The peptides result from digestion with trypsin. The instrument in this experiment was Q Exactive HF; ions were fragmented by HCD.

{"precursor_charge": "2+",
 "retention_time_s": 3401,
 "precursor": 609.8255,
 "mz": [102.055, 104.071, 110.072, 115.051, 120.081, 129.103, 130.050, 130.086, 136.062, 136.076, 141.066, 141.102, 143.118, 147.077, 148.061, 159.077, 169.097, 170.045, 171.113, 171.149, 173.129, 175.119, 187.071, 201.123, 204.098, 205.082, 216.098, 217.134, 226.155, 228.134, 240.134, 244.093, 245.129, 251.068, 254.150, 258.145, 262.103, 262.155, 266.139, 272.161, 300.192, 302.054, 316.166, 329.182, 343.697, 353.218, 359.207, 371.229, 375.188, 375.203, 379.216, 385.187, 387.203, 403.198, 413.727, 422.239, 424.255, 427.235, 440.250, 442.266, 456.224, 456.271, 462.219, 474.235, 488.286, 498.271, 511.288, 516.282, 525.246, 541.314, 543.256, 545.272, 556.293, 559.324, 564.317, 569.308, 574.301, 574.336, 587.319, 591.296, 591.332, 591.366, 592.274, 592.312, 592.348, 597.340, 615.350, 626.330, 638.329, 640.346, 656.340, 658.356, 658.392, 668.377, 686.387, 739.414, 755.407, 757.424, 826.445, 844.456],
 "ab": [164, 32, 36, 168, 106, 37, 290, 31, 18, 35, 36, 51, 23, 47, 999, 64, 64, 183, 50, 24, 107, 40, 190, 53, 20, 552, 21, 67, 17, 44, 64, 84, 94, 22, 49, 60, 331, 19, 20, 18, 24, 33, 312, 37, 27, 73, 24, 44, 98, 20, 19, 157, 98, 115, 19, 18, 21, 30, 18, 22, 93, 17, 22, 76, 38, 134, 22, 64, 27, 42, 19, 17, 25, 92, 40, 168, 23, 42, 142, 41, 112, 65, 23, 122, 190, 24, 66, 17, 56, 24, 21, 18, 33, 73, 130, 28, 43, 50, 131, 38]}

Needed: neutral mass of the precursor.
1217.636 Da, the result of (m/z minus 1.00728) times 2.

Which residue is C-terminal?
Glutamine (Q).

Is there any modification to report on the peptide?
Modified: yes (deamidation on Q13).

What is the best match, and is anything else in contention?
APFASIVASIGGQ(deam)
Chance of being right: 0.98

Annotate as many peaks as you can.
115.051,int GG
120.081,imm. F
130.050,y1-H2O
141.066,int AS-H2O
141.102,a2
143.118,int VA-CO
148.061,y1
159.077,int AS
169.097,b2
171.113,int VA
173.129,int SI-CO
187.071,y2-H2O
201.123,int SI
205.082,y2
217.134,int PF-CO
228.134,int IGG
240.134,int VAS-H2O
244.093,y3-H2O
245.129,int PF
254.150,int ASI-H2O
258.145,int VAS
262.103,y3
272.161,int ASI
300.192,int SIV
316.166,b3
329.182,int ASIG
359.207,a4
371.229,int ASIV
375.188,y4
387.203,b4
403.198,int PFAS
456.224,b5-H2O
462.219,y5
474.235,b5
516.282,int PFASI
559.324,a6
569.308,b6-H2O
587.319,b6
615.350,int PFASIV
658.392,a7
668.377,b7-H2O
686.387,b7
739.414,b8-H2O
757.424,b8
826.445,b9-H2O
844.456,b9

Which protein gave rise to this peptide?
Gamma-gliadin B (P06659, Triticum aestivum), residues 279 to 291; it is shared, with other genes numbering 8.

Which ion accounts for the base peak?
Ion y1 is the peak at m/z 148.061: the last residue (Q), charge 1+.

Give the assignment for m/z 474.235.
What appears at m/z 474.235 is b5, namely the first 5 residues (APFAS), charge 1+.

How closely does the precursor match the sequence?
The calculated m/z comes out at 609.8219, for an error of +5.9 ppm.